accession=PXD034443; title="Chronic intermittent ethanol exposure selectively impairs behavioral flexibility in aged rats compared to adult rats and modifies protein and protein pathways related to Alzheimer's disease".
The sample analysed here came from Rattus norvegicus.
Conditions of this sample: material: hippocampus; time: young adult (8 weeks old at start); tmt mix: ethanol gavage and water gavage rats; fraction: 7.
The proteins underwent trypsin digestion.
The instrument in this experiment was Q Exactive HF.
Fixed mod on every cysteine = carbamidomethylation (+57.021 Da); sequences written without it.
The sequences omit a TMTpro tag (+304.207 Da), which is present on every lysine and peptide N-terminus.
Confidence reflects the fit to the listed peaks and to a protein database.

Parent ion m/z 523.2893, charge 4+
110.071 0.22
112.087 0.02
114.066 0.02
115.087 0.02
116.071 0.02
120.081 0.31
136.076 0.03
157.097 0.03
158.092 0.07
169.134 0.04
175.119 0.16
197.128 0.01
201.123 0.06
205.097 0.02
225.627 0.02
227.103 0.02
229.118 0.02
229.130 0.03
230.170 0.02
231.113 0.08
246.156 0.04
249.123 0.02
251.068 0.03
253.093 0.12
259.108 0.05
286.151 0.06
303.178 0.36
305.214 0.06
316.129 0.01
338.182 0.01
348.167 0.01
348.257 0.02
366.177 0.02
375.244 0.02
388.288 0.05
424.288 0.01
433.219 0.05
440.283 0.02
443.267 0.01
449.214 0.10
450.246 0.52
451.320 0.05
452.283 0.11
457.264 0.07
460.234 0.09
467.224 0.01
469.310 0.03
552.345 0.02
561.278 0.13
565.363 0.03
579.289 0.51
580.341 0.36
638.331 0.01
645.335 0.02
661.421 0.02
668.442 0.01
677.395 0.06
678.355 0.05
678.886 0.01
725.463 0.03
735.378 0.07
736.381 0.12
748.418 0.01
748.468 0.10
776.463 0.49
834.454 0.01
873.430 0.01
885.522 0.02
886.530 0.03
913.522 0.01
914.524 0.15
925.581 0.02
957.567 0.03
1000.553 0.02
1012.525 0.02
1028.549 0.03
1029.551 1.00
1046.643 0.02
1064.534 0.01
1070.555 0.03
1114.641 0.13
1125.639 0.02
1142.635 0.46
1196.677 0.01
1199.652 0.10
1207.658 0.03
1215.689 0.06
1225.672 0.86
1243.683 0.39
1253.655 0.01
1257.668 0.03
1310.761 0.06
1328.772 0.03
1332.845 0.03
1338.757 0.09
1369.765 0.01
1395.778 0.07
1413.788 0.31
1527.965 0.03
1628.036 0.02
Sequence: FQPVHDLTIGVEFGAR
Confidence: 0.99
Molecular formula: C90[13C]7H149N23[15N]2O26
Intensity explained: 47%
Backbone bonds with an ion: 13 of 15
Stretches of unproven order: L7-I9
Ion assignments: 110.071 (H immonium); 112.087 (R-NH3 immonium); 120.081 (F immonium); 157.097 (internal GV); 158.092 (y(1)-NH3); 169.134 (internal PV-CO); 175.119 (y(1)); 197.128 (internal PV); 201.123 (internal DL-CO); 205.097 (internal FG); 225.627 (y(4)++); 229.118 (internal DL); 229.130 (y(2)-NH3); 246.156 (y(2)); 253.093 (internal HD); 286.151 (y(3)-NH3); 303.178 (y(3)); 305.214 (cleaved tag); 366.177 (internal HDL); 424.288 (a(1)); 433.219 (y(4)-NH3); 449.214 (internal PVHD); 450.246 (y(4)); 452.283 (b(1)); 457.264 (b(5)++); 467.224 (internal HDLT); 552.345 (a(2)); 561.278 (y(5)-H2O); 579.289 (y(5)); 580.341 (b(2)); 677.395 (b(3)); 678.355 (y(6)); 735.378 (y(7)); 748.468 (a(4)); 776.463 (b(4)); 885.522 (a(5)); 913.522 (b(5)); 1000.553 (a(6)); 1028.549 (b(6))